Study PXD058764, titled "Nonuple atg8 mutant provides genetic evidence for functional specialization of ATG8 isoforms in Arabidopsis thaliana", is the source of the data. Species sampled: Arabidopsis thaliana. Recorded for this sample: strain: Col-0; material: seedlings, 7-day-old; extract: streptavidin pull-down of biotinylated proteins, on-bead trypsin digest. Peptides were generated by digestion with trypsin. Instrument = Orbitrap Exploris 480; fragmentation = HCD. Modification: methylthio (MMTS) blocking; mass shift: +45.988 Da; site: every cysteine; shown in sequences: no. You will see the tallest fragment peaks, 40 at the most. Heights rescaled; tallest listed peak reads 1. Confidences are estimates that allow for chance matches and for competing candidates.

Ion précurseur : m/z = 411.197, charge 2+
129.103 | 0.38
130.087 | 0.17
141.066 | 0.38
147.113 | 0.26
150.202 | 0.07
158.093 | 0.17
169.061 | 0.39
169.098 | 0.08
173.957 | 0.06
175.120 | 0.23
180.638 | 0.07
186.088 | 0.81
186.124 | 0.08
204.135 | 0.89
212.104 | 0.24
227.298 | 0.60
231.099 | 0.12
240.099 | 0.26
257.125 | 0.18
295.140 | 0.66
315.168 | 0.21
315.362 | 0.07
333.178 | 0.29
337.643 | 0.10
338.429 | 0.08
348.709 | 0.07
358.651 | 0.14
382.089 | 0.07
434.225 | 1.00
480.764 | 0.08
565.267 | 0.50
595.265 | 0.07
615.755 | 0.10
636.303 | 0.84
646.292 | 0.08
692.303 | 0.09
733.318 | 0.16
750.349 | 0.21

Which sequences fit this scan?
ANAMTEGK
Assignment confidence: high, 90%
Could also be: none close

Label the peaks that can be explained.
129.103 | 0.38 y(1)-18
130.087 | 0.17 y(1)-17
141.066 | 0.38 n/a
147.113 | 0.26 y(1)
150.202 | 0.07 n/a
158.093 | 0.17 a(2)
169.061 | 0.39 b(2)-17
169.098 | 0.08 n/a
173.957 | 0.06 n/a
175.120 | 0.23 n/a
180.638 | 0.07 n/a
186.088 | 0.81 b(2)
186.124 | 0.08 y(2)-18
204.135 | 0.89 y(2)
212.104 | 0.24 n/a
227.298 | 0.60 n/a
231.099 | 0.12 internal-TE
240.099 | 0.26 b(3)-17
257.125 | 0.18 b(3)
295.140 | 0.66 n/a
315.168 | 0.21 y(3)-18
315.362 | 0.07 n/a
333.178 | 0.29 y(3)
337.643 | 0.10 n/a
338.429 | 0.08 n/a
348.709 | 0.07 n/a
358.651 | 0.14 n/a
382.089 | 0.07 n/a
434.225 | 1.00 y(4)
480.764 | 0.08 n/a
565.267 | 0.50 y(5)
595.265 | 0.07 n/a
615.755 | 0.10 n/a
636.303 | 0.84 y(6)
646.292 | 0.08 n/a
692.303 | 0.09 n/a
733.318 | 0.16 y(7)-17
750.349 | 0.21 y(7)

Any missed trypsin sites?
None.

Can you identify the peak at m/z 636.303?
Ion y(6) is the peak at m/z 636.303: the last 6 residues (AMTEGK), charge 1+.

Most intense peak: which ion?
That peak, m/z 434.225, is y(4): the last 4 residues (TEGK), charge 1+.

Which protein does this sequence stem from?
Cyclase-associated protein 1 (CAP1, O65902), residues 121 to 128; number of other genes with the same peptide: 2.